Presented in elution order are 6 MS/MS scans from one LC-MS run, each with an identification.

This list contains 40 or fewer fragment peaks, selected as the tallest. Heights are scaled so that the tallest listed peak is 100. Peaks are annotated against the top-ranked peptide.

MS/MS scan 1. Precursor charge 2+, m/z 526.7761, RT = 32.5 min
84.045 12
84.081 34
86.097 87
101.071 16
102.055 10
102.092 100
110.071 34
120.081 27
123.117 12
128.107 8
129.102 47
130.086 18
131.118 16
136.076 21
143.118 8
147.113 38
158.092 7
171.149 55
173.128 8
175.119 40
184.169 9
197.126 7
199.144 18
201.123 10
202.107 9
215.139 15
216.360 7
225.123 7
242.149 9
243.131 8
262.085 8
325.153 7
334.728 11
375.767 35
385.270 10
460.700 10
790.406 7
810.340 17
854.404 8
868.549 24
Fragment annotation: 147.11 is y1+ +K | 854.40 is y7+ | 199.14 is b2+ +VV | 129.10 is y1-H2O+ | 130.09 is y1-NH3+ | 790.41 is y7-CH4SO+ | 171.15 is a2+ | 84.05 is imm(E-H2O) | 84.08 is imm(K-NH3) | 101.07 is imm(Q) | 102.06 is imm(E) | 120.08 is imm(F)
Putative peptide: VVEQGM(ox)FVK
Certainty: 90%
Modified residues: oxidation on M6
Precursor error: +0.4 ppm
Matched intensity: 35%
Precursor neutral mass: 1051.538 Da

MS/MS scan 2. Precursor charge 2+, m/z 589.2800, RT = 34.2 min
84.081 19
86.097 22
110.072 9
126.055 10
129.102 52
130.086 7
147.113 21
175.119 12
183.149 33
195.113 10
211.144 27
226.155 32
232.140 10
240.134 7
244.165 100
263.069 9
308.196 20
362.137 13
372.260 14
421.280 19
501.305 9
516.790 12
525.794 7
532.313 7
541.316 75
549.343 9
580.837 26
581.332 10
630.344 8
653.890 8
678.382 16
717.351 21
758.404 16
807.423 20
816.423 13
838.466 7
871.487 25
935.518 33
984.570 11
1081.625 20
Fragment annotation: 175.12 is y1+ +R | 232.14 is y2+ +G | 717.35 is y6+ | 816.42 is y7+ +V | 362.14 is b3+ +VDM(ox) | 86.10 is imm(L/I)
Putative peptide: VDM(ox)VNEEIGR
Certainty: 90%
Modified residues: oxidation on M3
Precursor error: +0.8 ppm
Matched intensity: 11%
Precursor neutral mass: 1176.545 Da

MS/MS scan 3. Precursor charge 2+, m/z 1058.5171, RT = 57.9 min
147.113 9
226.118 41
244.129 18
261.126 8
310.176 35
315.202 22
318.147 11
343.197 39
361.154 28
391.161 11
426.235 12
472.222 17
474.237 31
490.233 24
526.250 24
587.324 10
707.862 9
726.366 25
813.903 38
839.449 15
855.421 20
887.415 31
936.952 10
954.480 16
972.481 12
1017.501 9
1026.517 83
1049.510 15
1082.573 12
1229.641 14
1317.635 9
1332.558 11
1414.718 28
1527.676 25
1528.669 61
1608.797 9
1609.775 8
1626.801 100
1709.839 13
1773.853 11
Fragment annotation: 147.11 is y1+ +K | 310.18 is y2+ +Y | 526.25 is y4+ +SE | 726.37 is y6+ +SL | 839.45 is y7+ +I | 954.48 is y8+ +D | 1082.57 is y9+ +K | 1229.64 is y10+ +F | 1414.72 is y12+ +GQ | 707.86 is y12++ | 1626.80 is y14+ +PD | 813.90 is y14++ | 887.42 is y15++ +M(ox) | 936.95 is y16++ +V | 972.48 is y17++ +A | 244.13 is b3+ +ATA | 343.20 is b4+ +V | 490.23 is b5+ +M(ox) | 1608.80 is y14-H2O+ | 1609.78 is y14-NH3+ | 1709.84 is y15-CH4SO+ | 855.42 is y15-CH4SO++ | 226.12 is b3-H2O+ | 426.24 is b5-CH4SO+ | 472.22 is b5-H2O+ | 315.20 is a4+ | 1026.52 is precursor-CH4SO++ | 1049.51 is precursor-H2O++ | 318.15 is internal AVM(ox)
Putative peptide: ATAVM(ox)PDGQFKDISLSEYK
Certainty: 99%
Modified residues: oxidation on M5
Precursor error: +0.1 ppm
Matched intensity: 77%
Precursor neutral mass: 2115.020 Da

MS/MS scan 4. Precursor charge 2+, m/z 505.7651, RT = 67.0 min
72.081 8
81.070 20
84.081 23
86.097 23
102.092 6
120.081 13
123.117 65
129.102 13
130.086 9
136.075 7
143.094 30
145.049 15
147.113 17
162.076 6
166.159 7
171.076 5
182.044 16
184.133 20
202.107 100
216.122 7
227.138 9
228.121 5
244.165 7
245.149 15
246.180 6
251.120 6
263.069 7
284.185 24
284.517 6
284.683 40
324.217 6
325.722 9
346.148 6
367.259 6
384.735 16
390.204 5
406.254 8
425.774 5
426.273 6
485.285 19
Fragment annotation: 147.11 is y1+ +K | 246.18 is y2+ +V | 263.07 is b2+ +DM(ox) | 129.10 is y1-H2O+ | 130.09 is y1-NH3+ | 72.08 is imm(V) | 84.08 is imm(K-NH3) | 86.10 is imm(L/I) | 120.08 is imm(F)
Putative peptide: DM(ox)FEILVK
Certainty: 90%
Modified residues: oxidation on M2
Precursor error: +0.2 ppm
Matched intensity: 19%
Precursor neutral mass: 1009.516 Da

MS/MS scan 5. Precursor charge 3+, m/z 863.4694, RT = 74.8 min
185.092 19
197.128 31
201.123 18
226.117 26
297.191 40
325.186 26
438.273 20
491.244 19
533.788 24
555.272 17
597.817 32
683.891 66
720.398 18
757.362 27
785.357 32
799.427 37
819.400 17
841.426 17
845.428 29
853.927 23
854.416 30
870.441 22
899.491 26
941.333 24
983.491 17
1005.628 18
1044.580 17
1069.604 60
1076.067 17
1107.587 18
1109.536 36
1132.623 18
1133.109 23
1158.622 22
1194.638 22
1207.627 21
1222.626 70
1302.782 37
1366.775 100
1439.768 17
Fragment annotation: 899.49 is y7+ | 1069.60 is y9+ +GI | 1366.78 is y12+ +PSI | 683.89 is y12++ | 1076.07 is y20++ | 1132.62 is y21++ +L | 226.12 is b3+ +AGP | 325.19 is b4+ +V | 438.27 is b5+ +L | 1109.54 is b12+ | 555.27 is b12++ | 1222.63 is b13+ +I | 1302.78 is y12-CH4SO+ | 1158.62 is b13-CH4SO+ | 297.19 is a4+ | 185.09 is internal PS | 197.13 is internal PV | 201.12 is internal LS
Putative peptide: AGPVLSVSHGM(ox)GIPSIGIM(ox)LHELIK
Certainty: 90%
Modified residues: oxidation on M11 and oxidation on M19
Precursor error: -0.1 ppm
Matched intensity: 56%
Precursor neutral mass: 2587.386 Da

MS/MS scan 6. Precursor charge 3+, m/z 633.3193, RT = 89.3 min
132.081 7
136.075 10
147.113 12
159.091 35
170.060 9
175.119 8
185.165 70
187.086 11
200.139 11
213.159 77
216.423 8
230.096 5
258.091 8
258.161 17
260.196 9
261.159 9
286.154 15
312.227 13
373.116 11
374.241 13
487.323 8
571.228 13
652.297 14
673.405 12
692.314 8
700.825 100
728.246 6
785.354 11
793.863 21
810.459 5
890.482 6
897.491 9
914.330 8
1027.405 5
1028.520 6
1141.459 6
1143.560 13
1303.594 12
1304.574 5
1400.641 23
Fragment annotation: 147.11 is y1+ +K | 260.20 is y2+ +L | 374.24 is y3+ +N | 487.32 is y4+ +L | 673.41 is y5+ +W | 810.46 is y6+ +H | 897.49 is y7+ +S | 1143.56 is y9+ +DM | 1303.59 is y10+ +C(cam) | 652.30 is y10++ | 1400.64 is y11+ +P | 700.83 is y11++ | 793.86 is y12++ +W | 213.16 is b2+ +VL | 312.23 is b3+ +V | 692.31 is y11-NH3++ | 785.35 is y12-NH3++ | 185.17 is a2+ | 230.10 is internal PC(cam)-CO | 258.09 is internal PC(cam) | 258.16 is internal VW-CO | 286.15 is internal VW | 373.12 is internal PC(cam)D | 728.25 is internal PC(cam)DMSH | 159.09 is imm(W)
Putative peptide: VLVWPC(cam)DMSHWLNLK
Certainty: 99%
Modified residues: carbamidomethylation on C6
Precursor error: -1.0 ppm
Matched intensity: 81%
Precursor neutral mass: 1896.936 Da

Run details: Material from Mus musculus was analysed. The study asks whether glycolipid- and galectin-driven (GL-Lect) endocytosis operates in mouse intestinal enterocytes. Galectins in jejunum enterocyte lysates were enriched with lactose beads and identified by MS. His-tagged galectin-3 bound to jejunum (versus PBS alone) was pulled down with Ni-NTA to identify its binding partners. The protein sample was treated with trypsin for digestion. Precursors were fragmented using HCD.